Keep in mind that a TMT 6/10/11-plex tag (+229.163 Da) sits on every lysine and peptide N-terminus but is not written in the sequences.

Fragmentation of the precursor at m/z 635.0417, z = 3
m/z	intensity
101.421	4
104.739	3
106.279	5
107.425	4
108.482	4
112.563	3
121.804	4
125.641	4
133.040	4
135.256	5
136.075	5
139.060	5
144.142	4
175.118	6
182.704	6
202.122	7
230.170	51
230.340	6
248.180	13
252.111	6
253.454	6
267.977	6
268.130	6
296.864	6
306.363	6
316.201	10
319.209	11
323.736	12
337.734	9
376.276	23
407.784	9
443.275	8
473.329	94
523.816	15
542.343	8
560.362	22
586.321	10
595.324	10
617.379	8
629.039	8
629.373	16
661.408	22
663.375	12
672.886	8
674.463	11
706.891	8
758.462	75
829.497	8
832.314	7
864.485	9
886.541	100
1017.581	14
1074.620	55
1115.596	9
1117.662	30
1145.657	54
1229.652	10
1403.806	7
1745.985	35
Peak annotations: y1 +K 376.276; y2 +P 473.329; y3 +S 560.362; y4 +T 661.408; y5 +P 758.462; y6 +A 829.497; y8 +TS 1017.581; y10 +PD 1229.652; b2 +SK 674.463; b2^2 337.734; b4 +PD 886.541; b6 +TS 1074.620; b7 +A 1145.657; b9-H2O^2 663.375; b10-H2O^2 706.891; a7 1117.662; precursor-H2O^3 629.039; precursor-NH3^3 629.373; tag ion 230.170
Match: SKPDTSAPTSPK
Reliability: confident
PTMs: only the fixed ones
Monoisotopic mass: 1902.1031 Da
Matched intensity: 67%
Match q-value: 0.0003
From protein: Calnexin (CANX, P24643)
Location: 47-58
Measured neutral mass: 1902.103 Da

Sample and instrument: Sample species: Canis lupus familiaris. Experimental condition: strain: MDCK-II. The protein sample was treated with trypsin for digestion. The experiment used Orbitrap Fusion Lumos as its mass spectrometer.